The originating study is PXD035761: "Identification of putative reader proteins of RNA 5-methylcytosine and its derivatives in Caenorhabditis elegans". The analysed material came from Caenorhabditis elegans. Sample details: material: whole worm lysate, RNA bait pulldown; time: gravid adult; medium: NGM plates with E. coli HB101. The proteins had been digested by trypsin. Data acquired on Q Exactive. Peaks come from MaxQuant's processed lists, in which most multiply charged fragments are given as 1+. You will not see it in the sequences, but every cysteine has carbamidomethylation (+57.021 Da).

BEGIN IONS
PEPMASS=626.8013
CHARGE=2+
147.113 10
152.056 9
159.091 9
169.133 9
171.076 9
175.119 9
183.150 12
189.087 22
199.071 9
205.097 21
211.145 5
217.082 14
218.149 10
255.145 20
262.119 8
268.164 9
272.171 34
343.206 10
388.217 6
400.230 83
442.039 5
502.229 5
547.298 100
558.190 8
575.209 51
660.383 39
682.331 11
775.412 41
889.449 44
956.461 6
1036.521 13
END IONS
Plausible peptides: {"ESFNDLFGAPR": "99%"}
Precursor mass error: -0.3 ppm
Share of listed intensity explained: 81%
Bonds covered: 9 of 10
Measured neutral mass: 1251.588 Da
Interpreted peaks: y1 at 175.12 | y2 at 272.17 | y3 at 343.21 | y4 at 400.23 | y5 at 547.30 | y6 at 660.38 | y7 at 775.41 | y8 at 889.45 | y9 at 1036.52 | b2 at 217.08 | y2-NH3 at 255.15 | b2-H2O at 199.07 | b5-H2O at 575.21 | a2 at 189.09 | int FG at 205.10 | int FN at 262.12